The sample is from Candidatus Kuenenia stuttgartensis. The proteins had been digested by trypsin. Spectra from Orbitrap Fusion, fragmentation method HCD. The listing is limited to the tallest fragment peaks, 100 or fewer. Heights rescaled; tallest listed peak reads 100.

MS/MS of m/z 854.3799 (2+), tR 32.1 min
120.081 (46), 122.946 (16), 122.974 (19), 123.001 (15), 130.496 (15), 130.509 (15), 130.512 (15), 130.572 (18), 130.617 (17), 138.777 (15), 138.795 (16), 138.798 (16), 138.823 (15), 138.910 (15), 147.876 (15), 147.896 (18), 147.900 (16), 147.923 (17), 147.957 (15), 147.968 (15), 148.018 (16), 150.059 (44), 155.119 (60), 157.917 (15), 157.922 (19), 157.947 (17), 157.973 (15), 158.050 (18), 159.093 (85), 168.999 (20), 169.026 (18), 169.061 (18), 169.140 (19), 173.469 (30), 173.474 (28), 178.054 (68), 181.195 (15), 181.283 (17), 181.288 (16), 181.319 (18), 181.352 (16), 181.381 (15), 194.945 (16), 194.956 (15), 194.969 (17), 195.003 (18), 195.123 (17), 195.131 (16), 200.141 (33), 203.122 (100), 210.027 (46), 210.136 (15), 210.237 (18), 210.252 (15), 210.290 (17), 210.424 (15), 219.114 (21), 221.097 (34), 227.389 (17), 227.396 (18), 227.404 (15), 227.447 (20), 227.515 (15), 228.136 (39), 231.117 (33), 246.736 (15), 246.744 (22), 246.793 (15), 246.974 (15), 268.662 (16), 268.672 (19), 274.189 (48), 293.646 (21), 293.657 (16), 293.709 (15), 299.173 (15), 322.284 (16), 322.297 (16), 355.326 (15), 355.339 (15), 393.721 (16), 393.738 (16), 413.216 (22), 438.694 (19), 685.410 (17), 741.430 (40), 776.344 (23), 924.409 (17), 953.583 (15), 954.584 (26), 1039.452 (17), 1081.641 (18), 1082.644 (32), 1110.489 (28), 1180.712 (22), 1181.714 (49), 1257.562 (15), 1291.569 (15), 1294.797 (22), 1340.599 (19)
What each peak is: {"120.081": "immonium F", "150.059": "y1", "159.093": "immonium W", "203.122": "a2", "221.097": "y2", "231.117": "b2", "776.344": "y7", "1291.569": "y12", "1340.599": "b12"}
Peptide candidates:
#1 VMWDTDAIHAEAFAM (uncertain, 60%)
#2 another sequence or form (uncertain, 40%)